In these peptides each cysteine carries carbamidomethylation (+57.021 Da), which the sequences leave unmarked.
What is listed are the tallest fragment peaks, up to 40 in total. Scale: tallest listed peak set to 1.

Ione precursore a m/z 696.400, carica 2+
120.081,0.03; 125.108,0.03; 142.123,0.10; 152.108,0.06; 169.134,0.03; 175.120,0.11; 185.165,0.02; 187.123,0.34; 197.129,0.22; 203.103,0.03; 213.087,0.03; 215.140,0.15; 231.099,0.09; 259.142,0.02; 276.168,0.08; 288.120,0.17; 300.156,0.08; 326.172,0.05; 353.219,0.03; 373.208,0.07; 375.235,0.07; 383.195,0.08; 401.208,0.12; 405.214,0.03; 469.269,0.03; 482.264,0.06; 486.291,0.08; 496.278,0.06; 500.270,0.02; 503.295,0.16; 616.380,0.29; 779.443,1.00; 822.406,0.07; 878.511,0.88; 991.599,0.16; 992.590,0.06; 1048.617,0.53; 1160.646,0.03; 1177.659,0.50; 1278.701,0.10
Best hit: LTEGLVYLQVTR - 0.99
Molecular formula: C63H106N16O19
Theoretical neutral mass: 1390.7820 Da
Intensity explained: 84%
Protein's organism: Brucella abortus
Annotation: y1 175.120 | b2-H2O 197.129 | int. TE-CO 203.103 | int. TE-H2O 213.087 | b2 215.140 | int. TE 231.099 | y2-NH3 259.142 | y2 276.168 | int. TEG 288.120 | int. EGL 300.156 | b3-H2O 326.172 | a4 373.208 | y3 375.235 | b4-H2O 383.195 | b4 401.208 | int. YLQ 405.214 | b5-H2O 496.278 | y4 503.295 | y5 616.380 | y6 779.443 | y7 878.511 | y8 991.599 | y9 1048.617 | y10 1177.659 | y11 1278.701

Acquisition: Taxon: Brucella abortus. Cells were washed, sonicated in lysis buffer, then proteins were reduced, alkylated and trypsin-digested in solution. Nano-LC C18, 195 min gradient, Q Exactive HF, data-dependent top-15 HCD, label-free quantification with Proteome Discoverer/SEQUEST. Conditions of this sample: strain: 104-M; material: cells. The proteins had been digested by trypsin.